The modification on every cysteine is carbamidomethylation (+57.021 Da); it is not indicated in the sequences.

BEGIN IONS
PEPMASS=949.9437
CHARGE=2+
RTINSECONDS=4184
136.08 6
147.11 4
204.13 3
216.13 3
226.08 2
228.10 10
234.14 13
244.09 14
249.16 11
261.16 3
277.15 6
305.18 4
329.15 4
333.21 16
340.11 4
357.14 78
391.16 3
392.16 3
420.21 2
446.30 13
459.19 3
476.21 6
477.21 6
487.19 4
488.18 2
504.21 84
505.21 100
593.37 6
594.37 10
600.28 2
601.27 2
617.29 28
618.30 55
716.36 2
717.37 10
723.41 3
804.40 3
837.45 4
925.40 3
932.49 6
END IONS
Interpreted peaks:
mz,ion
147.11,y1
204.13,y2
305.18,y3
420.21,y4
277.15,b2
249.16,a2
136.08,Imm-Y
Proposed peptide: YILDNQNLDGDFAN[+0.9840]TGK
Estimated probability: 65%

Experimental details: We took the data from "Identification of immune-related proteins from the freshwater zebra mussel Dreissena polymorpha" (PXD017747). The sample under study is from Dreissena polymorpha. Protease: trypsin. Mass spectrometer used: Q Exactive HF.